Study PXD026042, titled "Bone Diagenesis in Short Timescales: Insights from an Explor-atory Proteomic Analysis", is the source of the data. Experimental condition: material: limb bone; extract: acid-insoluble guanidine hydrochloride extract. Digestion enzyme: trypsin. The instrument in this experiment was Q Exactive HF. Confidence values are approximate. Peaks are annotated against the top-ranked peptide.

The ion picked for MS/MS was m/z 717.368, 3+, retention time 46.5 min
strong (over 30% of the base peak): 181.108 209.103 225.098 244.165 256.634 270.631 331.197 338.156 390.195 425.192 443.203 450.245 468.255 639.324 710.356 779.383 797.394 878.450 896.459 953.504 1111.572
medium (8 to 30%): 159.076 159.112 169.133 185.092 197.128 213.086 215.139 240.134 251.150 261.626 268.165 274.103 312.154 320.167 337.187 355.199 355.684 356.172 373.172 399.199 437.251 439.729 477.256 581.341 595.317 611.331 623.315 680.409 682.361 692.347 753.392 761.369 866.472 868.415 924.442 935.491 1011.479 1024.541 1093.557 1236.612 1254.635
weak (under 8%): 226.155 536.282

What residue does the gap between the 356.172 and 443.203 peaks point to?
Difference 87.031, in line with serine (S) (residue mass 87.032).

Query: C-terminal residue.
Lysine, symbol K.

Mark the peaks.
244.165 = y2 | 331.197 = y3 | 468.255 = y4 | 581.341 = y5 | 680.409 = y6 | 866.472 = y8 | 953.504 = y9 | 477.256 = y9++ | 1024.541 = y10 | 1111.572 = y11 | 1254.635 = y12 | 209.103 = b2 | 356.172 = b3 | 443.203 = b4 | 270.631 = b5++ | 639.324 = b6 | 320.167 = b6++ | 710.356 = b7 | 355.684 = b7++ | 797.394 = b8 | 399.199 = b8++ | 896.459 = b9 | 226.155 = y2-H2O | 450.245 = y4-H2O | 935.491 = y9-H2O | 1093.557 = y11-H2O | 1236.612 = y12-H2O | 425.192 = b4-H2O | 261.626 = b5-H2O++ | 692.347 = b7-H2O | 779.383 = b8-H2O | 390.195 = b8-H2O++ | 878.450 = b9-H2O | 439.729 = b9-H2O++ | 181.108 = a2 | 611.331 = a6 | 159.076 = internal AS | 169.133 = internal PV-CO | 185.092 = internal SP | 197.128 = internal PV | 225.098 = internal HS | 251.150 = internal LH | 268.165 = internal PVA | 274.103 = internal SGE | 355.199 = internal SPVA | 373.172 = internal SGEV | 437.251 = internal VLHS

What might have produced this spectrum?
HAFSPVASVE[Methyl]SASGEVLHSPK 90%